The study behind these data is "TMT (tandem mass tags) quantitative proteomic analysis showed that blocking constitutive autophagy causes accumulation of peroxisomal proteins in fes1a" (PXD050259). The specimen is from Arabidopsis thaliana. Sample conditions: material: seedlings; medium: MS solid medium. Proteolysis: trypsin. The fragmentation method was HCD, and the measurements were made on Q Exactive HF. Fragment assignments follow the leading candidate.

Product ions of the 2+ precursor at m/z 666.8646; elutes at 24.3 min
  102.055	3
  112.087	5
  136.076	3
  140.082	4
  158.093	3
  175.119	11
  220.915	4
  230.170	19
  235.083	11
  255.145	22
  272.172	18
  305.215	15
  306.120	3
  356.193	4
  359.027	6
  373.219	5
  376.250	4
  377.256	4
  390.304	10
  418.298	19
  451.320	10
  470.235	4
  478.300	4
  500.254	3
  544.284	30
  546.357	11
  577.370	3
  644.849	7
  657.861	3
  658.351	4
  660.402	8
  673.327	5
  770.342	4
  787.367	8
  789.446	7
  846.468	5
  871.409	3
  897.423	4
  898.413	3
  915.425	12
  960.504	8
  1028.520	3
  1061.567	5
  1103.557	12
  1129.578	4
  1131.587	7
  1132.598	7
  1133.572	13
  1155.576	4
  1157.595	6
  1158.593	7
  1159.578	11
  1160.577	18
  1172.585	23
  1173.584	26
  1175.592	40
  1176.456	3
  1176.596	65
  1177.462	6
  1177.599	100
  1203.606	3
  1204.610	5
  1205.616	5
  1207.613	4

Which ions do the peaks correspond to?
ion	m/z
y1	175.119
y2	272.172
y3	373.219
y5	544.284
y6	673.327
y7	787.367
y8	915.425
b1	418.298
b2	546.357
b3	660.402
b4	789.446
b5	846.468
b6	960.504
b7	1061.567
b8	1158.593
y1-NH3	158.093
y2-NH3	255.145
y3-NH3	356.193
y4-NH3	470.235
y7-NH3	770.342
y8-H2O	897.423
y8-NH3	898.413
a1	390.304
precursor-H2O^2	657.861
precursor-NH3^2	658.351
Imm-E	102.055
Imm-R-NH3	112.087
cleaved tag	305.215

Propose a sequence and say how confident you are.
(tmtpro)-LQNEGNTPR, probability 99%

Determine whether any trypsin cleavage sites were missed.
Zero missed sites.